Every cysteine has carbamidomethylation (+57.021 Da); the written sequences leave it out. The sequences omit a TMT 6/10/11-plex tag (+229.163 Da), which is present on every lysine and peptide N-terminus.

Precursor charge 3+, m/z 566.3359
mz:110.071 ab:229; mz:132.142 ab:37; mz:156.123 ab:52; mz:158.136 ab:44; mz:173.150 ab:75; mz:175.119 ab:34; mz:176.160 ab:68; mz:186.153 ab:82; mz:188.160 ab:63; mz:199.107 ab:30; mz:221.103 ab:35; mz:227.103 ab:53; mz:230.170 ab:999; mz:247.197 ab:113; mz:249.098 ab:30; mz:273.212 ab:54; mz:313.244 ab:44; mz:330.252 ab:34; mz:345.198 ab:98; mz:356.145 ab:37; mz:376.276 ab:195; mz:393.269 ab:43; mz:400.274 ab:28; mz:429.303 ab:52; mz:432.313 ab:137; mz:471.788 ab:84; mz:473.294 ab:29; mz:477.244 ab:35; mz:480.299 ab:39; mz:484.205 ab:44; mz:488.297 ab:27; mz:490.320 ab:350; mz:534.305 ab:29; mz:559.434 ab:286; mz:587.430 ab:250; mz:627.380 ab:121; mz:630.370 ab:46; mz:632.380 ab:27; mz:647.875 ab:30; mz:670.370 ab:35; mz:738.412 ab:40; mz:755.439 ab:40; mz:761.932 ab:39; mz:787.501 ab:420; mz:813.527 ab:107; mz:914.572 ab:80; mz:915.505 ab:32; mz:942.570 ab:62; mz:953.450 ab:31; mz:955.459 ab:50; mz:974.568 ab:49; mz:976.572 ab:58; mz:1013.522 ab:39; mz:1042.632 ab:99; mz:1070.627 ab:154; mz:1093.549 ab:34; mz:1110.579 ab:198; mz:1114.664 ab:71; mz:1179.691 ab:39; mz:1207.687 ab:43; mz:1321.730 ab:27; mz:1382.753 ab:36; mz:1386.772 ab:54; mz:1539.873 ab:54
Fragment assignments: 376.28 y1 +K; 490.32 y2 +N; 627.38 y3 +H; 755.44 y4 +Q; 1013.52 y6 +EE; 1110.58 y7 +P; 587.43 b1 +K; 813.53 b3 +PE; 942.57 b4 +E; 471.79 b4^2+; 1070.63 b5 +Q; 1207.69 b6 +H; 1321.73 b7 +N; 473.29 y2-17; 738.41 y4-17; 1093.55 y7-17; 559.43 a1; 914.57 a4; 1042.63 a5; 1179.69 a6; 356.15 PEE internal; 484.21 PEEQ internal; 110.07 H immonium; 230.17 cleaved tag
Peptide matches: {"KPEEQHNK": "99%"}
Monoisotopic mass: 1695.9877 Da
Intensity explained: 60%
Neutral mass: 1695.986 Da
Residues the ladder does not order: none

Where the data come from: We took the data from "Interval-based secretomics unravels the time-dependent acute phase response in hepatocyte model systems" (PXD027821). The sample material stems from Homo sapiens. The peptides come from proteins digested with trypsin. Data were collected on Q Exactive.